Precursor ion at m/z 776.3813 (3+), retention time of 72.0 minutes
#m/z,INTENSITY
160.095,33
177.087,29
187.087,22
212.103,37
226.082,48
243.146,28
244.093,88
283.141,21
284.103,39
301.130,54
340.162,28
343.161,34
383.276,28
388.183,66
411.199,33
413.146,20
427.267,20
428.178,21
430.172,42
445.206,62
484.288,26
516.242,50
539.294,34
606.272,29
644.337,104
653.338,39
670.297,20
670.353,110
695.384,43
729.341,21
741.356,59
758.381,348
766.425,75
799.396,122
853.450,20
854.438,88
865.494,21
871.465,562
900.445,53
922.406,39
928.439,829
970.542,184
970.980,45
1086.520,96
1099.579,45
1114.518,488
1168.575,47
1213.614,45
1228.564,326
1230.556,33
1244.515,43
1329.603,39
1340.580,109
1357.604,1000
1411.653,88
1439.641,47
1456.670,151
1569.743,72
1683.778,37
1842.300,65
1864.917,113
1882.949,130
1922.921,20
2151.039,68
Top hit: IIRGDDEEWNEVLNKAGPNAS (prob. 99%)
Modified residues: none | Formula: C99H155N29O36 | Theoretical neutral mass: 2326.1190 Da | Precursor error: +1.3 ppm | Intensity explained: 87% | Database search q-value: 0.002 | Protein match: RNA cytidine acetyltransferase (NAT10, Q9H0A0) | Species: Homo sapiens | Measured neutral mass: 2326.122 Da
Peak assignments:
m/z 177.087: y2+
m/z 212.103: int. PN
m/z 226.082: int. NE-H2O
m/z 243.146: int. NK
m/z 244.093: int. NE
m/z 283.141: int. PNA
m/z 301.130: int. WN
m/z 340.162: int. AGPN
m/z 343.161: int. NEV
m/z 383.276: b3+
m/z 388.183: y4+
m/z 427.267: int. LNKA
m/z 428.178: y5-NH3+
m/z 430.172: int. EWN
m/z 445.206: y5+
m/z 516.242: y6+
m/z 606.272: b10-NH3++
m/z 644.337: y7+
m/z 670.297: b11-H2O++
m/z 670.353: b6+
m/z 741.356: y8-NH3+
m/z 758.381: y8+
m/z 799.396: b7+
m/z 853.450: y9-H2O+
m/z 854.438: y9-NH3+
m/z 871.465: y9+
m/z 900.445: a8+
m/z 928.439: b8+
m/z 970.542: y10+
m/z 1086.520: a9+
m/z 1099.579: y11+
m/z 1114.518: b9+
m/z 1213.614: y12+
m/z 1228.564: b10+
m/z 1329.603: a11+
m/z 1340.580: b11-NH3+
m/z 1357.604: b11+
m/z 1439.641: b12-NH3+
m/z 1456.670: b12+
m/z 1864.917: b16-H2O+
m/z 1882.949: b16+
m/z 1922.921: b17-NH3+
m/z 2151.039: b19+

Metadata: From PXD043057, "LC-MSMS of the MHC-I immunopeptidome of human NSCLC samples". Source organism: Homo sapiens. Recorded for this sample: material: lung tumor tissue; clinical group: non-small cell lung carcinoma; extract: MHC class I immunoprecipitation (W6/32), eluted peptides. Note that the peptides were measured with no protease digestion. Analysis was carried out on orbitrap.